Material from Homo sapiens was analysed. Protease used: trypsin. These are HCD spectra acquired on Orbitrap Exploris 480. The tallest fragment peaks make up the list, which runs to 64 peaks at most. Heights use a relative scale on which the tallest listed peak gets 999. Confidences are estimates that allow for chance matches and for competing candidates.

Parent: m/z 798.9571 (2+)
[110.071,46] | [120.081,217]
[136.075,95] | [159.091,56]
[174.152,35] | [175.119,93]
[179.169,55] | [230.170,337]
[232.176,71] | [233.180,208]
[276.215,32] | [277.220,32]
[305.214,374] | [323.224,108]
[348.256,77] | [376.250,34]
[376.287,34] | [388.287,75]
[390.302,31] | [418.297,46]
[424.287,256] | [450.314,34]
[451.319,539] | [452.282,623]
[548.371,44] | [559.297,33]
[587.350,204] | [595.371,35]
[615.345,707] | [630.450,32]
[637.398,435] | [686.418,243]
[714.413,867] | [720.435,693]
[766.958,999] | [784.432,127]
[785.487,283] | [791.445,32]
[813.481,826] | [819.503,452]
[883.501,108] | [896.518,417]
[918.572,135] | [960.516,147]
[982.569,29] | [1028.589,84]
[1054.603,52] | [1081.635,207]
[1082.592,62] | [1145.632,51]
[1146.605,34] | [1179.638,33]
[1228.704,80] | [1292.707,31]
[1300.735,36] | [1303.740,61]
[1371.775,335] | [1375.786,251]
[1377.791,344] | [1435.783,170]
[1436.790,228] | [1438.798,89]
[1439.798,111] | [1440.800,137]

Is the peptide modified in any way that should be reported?
Yes, the following: a TMTpro tag on the N-terminus, oxidation on M5 and a TMTpro tag on K7.

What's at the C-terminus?
K, lysine.

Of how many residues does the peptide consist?
A total of 7 residues.

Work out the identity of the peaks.
120.081 Imm-F, 136.075 Imm-Y, 159.091 Imm-W, 305.214 whole tag, 424.287 a1, 451.319 y1, 452.282 b1, 587.350 a2, 615.345 b2, 637.398 y2, 686.418 a3, 714.413 b3, 720.435 y3-CH4SO, 766.958 precursor-CH4SO^2+, 784.432 y3, 785.487 a4, 813.481 b4, 819.503 y4-CH4SO, 883.501 y4, 896.518 b5-CH4SO, 918.572 y5-CH4SO, 960.516 b5, 982.569 y5, 1081.635 y6-CH4SO, 1082.592 b6-CH4SO, 1145.632 y6, 1146.605 b6

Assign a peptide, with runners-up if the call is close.
(+304.21)-FYVVM(+15.99)WK(+304.21) [very high]